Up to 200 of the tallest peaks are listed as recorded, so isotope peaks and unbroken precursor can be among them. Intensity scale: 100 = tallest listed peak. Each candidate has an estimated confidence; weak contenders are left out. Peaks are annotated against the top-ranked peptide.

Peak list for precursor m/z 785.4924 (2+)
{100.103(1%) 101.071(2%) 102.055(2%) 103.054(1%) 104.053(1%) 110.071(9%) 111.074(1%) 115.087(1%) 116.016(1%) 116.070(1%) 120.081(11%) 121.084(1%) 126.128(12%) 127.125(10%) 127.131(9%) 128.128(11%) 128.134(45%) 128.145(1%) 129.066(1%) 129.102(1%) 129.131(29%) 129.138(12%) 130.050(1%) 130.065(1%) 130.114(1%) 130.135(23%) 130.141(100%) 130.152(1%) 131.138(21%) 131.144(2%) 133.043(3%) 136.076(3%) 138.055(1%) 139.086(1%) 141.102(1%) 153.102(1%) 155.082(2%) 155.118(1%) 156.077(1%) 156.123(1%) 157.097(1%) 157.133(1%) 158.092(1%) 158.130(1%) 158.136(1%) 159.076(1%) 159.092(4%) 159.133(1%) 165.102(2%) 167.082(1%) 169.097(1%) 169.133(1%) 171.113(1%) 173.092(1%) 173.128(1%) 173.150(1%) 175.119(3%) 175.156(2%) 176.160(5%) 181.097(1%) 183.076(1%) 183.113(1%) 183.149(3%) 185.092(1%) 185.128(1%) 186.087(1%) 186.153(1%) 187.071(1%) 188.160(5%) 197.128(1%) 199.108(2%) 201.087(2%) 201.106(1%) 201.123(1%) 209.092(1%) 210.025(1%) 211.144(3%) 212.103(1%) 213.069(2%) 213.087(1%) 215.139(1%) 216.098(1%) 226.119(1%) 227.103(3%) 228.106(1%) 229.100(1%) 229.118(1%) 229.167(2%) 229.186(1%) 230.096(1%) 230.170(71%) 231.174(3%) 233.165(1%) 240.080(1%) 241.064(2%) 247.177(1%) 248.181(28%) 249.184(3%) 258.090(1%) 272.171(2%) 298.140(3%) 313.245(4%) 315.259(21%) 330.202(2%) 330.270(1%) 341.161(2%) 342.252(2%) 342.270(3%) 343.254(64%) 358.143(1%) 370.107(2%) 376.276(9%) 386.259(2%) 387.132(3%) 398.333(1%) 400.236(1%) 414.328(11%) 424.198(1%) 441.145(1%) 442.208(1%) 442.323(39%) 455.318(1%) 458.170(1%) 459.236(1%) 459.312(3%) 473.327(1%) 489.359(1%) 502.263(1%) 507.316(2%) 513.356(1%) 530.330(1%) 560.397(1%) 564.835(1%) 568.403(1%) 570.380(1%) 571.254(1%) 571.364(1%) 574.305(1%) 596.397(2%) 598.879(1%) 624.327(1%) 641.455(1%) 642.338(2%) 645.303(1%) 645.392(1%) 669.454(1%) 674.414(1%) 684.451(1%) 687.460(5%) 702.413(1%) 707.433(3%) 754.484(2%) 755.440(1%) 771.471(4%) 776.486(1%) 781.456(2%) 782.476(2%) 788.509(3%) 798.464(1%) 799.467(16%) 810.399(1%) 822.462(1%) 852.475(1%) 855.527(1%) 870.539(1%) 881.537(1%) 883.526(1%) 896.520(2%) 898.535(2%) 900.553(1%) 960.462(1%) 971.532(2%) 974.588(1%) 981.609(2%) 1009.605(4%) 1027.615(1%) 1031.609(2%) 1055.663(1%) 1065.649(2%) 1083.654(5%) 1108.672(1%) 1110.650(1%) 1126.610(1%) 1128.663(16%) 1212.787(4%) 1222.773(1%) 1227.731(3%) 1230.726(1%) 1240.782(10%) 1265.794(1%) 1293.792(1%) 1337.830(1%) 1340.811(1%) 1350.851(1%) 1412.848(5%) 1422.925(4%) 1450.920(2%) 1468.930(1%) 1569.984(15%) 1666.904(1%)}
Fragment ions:
  330.20 y3
  687.46 y4
  788.51 y5
  974.59 y6
  1031.61 y7
  1128.66 y8
  564.84 y8(2+)
  1227.73 y9
  343.25 b1
  442.32 b2
  596.40 b4
  782.48 b5
  883.53 b6
  1240.78 b7
  1337.83 b8
  1450.92 b9
  102.06 y1-H2O
  215.14 y2-H2O
  669.45 y4-H2O
  1110.65 y8-H2O
  1222.77 b7-H2O
  315.26 a1
  414.33 a2
  568.40 a4
  754.48 a5
  855.53 a6
  1212.79 a7
  1422.93 a9
  776.49 precursor-H2O(2+)
  1569.98 precursor
  341.16 internal PGW
  442.21 internal PGWT
  645.39 internal WTK(tmt)
  702.41 internal GWTK(tmt)
  799.47 internal PGWTK(tmt)
  896.52 internal PGWTK(tmt)P
  159.09 Imm-W
  230.17 cleaved tag
  126.13 reporter ion
  127.13 reporter ion
  127.13 reporter ion
  128.13 reporter ion
  128.13 reporter ion
  129.13 reporter ion
  129.14 reporter ion
  130.14 reporter ion
  130.14 reporter ion
  131.14 reporter ion
  131.14 reporter ion
  231.17 cleaved tag+i
Assignment: (tmt)-LVPGWTK(tmt)PIT - 0.99
Formula: C70[13C]8H126N14[15N]2O17
Theoretical neutral mass: 1568.9696 Da
Error: +0.4 ppm
Share of listed intensity explained: 72%
Cleavages seen: 9 of 9
Protein match: Isocitrate dehydrogenase [NADP], mitochondrial (IDH2, P48735)
Protein positions: 160-169
Taxon: Homo sapiens
Measured neutral mass: 1568.970 Da

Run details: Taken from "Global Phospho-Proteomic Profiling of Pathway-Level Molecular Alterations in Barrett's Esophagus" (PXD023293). The specimen is from Homo sapiens. Recorded for this sample: material: esophageal biopsy; multiplexed: Barrett's esophagus, paired adjacent normal and non-Barrett's control biopsies. Cleaved with trypsin. Source instrument: Q Exactive HF-X. These are deconvoluted peaks, so an ion of higher charge, the precursor included, can appear at its 1+ m/z.